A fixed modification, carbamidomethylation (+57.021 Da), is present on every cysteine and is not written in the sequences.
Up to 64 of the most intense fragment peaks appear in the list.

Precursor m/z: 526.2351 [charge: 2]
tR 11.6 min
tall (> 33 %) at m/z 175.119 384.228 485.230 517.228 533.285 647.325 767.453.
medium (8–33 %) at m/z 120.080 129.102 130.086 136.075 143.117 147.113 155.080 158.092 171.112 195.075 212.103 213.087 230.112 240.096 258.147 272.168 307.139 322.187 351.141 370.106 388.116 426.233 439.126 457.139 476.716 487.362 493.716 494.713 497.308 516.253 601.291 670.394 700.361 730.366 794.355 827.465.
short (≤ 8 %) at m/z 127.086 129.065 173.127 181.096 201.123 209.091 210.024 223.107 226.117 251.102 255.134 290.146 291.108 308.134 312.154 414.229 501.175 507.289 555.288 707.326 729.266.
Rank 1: QEM(+15.99)NPNFR
Match probability: 99%
Precursor error: +0.3 ppm
Bond coverage: 5 of 7
Species: Arabidopsis thaliana
Identified fragments: imm F 120.080, y1-NH3 158.092, y1 175.119, a2 230.112, b2-H2O 240.096, y2 322.187, b3-NH3 388.116, b4-H2O 501.175, y4-NH3 516.253, parent-H2O++ 517.228, y4 533.285, y5 647.325, y6-CH4SO 730.366, y6 794.355

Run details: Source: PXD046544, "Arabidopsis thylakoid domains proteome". Sample origin: Arabidopsis thaliana. Conditions of this sample: strain: Col-0; genotype: wild type; material: thylakoid grana fraction. Protein cleavage by trypsin. The instrument was Q Exactive, and the fragmentation method was HCD.